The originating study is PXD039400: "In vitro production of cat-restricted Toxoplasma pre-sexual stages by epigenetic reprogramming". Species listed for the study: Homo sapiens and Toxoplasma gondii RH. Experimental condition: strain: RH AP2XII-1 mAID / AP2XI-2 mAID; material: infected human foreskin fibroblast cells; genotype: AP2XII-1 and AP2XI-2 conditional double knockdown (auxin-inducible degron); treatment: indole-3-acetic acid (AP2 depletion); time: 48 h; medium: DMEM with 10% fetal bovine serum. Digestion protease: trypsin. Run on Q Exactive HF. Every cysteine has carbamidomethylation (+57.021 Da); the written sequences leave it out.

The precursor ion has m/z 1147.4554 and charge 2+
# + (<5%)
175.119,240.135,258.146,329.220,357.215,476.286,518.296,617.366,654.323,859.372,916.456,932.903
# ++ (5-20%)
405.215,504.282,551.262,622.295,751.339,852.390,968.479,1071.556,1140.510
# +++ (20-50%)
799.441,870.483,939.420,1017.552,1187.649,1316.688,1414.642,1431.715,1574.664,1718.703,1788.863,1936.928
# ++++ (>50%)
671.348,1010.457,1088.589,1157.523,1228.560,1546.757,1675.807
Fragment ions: {"y1": 175.119, "y4": 551.262, "y5": 622.295, "y6": 751.339, "y7": 852.390, "y8": 939.420, "y9": 1010.457, "y10": 1157.523, "y11": 1228.560, "y12": 1414.642, "y13": 1574.664, "y10-NH3": 1140.510}
Plausible peptides:
1. DQGDCGSCWAFASTEAFNDR: 99%
PTMs: only the fixed ones
Calculated mass: 2292.8800 Da
Explained intensity: 34%
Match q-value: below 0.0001
Species: Toxoplasma gondii